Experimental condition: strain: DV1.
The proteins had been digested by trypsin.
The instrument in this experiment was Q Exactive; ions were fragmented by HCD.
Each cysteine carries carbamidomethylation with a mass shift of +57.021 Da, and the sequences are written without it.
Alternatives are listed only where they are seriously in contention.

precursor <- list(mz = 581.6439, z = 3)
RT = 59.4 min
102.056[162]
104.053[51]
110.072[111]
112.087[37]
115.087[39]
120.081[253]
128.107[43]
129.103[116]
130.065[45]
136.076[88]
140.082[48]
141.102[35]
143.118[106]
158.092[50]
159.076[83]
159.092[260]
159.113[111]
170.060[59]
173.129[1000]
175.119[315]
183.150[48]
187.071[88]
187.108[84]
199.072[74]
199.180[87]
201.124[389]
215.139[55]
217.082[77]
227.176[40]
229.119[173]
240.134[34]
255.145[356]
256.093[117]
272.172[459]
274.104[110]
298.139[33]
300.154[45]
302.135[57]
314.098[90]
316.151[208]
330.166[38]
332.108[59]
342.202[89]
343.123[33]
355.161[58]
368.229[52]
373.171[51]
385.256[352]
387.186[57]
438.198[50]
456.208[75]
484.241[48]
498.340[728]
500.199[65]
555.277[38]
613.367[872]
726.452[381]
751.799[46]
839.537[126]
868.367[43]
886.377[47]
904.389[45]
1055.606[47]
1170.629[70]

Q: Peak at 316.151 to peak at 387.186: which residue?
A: The step is 71.035; alanine (A) has residue mass 71.037 and matches it.

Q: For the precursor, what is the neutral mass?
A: A neutral mass of 1741.910 Da follows from (m/z − 1.00728) × 3.

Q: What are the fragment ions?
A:
- y1, 175.119
- y2, 272.172
- y3, 385.256
- y4, 498.340
- y5, 613.367
- y6, 726.452
- y7, 839.537
- y9, 1055.606
- y10, 1170.629
- b2, 201.124
- b3, 316.151
- b4, 387.186
- b9, 904.389
- y1-17, 158.092
- y2-17, 255.145
- y3-17, 368.229
- b3-18, 298.139
- b5-18, 456.208
- b6-18, 555.277
- b9-18, 886.377
- a2, 173.129
- internal AS, 159.076
- internal SV-28, 159.113
- internal DA, 187.071
- internal SV, 187.108
- internal SE-18, 199.072
- internal LL-28, 199.180
- internal SE, 217.082
- internal LL, 227.176
- internal LD, 229.119
- internal DAS-18, 256.093
- internal DAS, 274.104
- internal LDA, 300.154
- internal SVD, 302.135
- internal DSE-18, 314.098
- internal SEL, 330.166
- internal DSE, 332.108
- internal LLD, 342.202
- internal DASV, 373.171
- imm. E, 102.056
- imm. R-17, 112.087

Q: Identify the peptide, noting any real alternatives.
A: SLDASVDSELLDILPR (99%)

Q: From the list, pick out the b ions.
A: b2, b3, b4 and b9.